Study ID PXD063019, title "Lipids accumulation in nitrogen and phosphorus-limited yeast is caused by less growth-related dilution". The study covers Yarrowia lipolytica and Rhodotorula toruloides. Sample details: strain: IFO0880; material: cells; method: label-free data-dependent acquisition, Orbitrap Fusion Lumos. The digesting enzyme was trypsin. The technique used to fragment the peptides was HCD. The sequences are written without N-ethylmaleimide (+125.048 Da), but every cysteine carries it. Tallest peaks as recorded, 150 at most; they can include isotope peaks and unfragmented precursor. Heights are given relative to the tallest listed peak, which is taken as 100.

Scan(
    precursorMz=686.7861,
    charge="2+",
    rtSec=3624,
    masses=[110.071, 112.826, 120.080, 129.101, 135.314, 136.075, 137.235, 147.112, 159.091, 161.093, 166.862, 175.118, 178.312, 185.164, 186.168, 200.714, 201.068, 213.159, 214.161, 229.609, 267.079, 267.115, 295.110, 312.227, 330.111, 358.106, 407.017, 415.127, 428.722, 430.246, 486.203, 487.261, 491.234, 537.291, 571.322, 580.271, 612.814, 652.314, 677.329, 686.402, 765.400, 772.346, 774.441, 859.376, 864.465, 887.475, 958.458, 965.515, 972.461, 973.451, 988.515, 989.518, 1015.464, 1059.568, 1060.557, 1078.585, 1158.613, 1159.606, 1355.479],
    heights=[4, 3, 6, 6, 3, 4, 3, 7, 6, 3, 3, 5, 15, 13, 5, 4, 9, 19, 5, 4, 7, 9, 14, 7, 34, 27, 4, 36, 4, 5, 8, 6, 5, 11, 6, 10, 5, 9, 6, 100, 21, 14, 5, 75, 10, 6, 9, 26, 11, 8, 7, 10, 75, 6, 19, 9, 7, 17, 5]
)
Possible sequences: {"CEGVSGCGPWK": 0.99}
Modifications: only the fixed ones
Precursor mass error: -0.8 ppm
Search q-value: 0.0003
Neutral mass: 1371.558 Da
Order not shown by the fragments: C1-E2, G6-C7, P9-W10
Ions assigned: 859.376 y7; 1015.464 y9; 415.127 b3; 330.111 a2; 358.106 b2; 772.346 y6; 201.068 a1; 147.112 y1; 487.261 y4; 159.091 immonium W; 129.101 y1-18; 430.246 y3
Further peaks fit a co-eluting peptide: YMITVIDAPGHR, 2+, precursor 686.86. Ions: 175.118 y1; 295.110 b2; 537.291 y5; 652.314 y6; 765.400 y7; 864.465 y8; 965.515 y9